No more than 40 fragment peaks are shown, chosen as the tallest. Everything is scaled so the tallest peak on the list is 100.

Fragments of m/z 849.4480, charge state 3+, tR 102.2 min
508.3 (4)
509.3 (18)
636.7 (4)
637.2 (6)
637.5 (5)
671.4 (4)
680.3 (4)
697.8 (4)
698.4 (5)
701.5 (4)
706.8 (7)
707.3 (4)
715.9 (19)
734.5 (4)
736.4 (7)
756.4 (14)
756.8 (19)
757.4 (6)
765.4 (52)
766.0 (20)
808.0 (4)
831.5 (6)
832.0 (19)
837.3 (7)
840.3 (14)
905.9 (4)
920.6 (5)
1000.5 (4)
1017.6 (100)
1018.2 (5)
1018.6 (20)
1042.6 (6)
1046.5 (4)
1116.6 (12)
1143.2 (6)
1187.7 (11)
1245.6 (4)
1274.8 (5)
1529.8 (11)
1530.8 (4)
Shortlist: {"AVRPYDVAQGNTSAVPALVEAYVR": 0.90}
Mods: none; Monoisotopic mass: 2545.3289 Da; Precursor error: -2.6 ppm; Intensity explained: 64%; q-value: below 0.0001; Species: Prymnesium parvum; Precursor neutral mass: 2545.322 Da; Stretches of unproven order: A1-T12, A17-L18, V19-E20, A21-R24
Interpreted peaks: 508.3 y4+, 736.4 y6+, 920.6 y8+, 1017.6 y9+, 509.3 y9++, 1116.6 y10+, 1187.7 y11+, 1274.8 y12+, 680.3 b13++, 715.9 b14++, 1529.8 b15+, 765.4 b15++, 831.5 y7-H2O+, 671.4 b13-H2O++, 706.8 b14-H2O++, 756.4 b15-H2O++, 840.3 b17-H2O++, 1530.8 b15+ M+1

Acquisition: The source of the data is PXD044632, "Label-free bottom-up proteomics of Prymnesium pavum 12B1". Species of origin: Prymnesium parvum. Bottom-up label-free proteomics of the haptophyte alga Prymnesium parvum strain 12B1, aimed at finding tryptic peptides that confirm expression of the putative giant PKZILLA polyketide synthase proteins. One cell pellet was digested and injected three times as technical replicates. The protein sample was treated with trypsin for digestion. Acquisition: CID on Orbitrap Fusion. Fragments were measured at unit resolution, so match them within 0.5 m/z.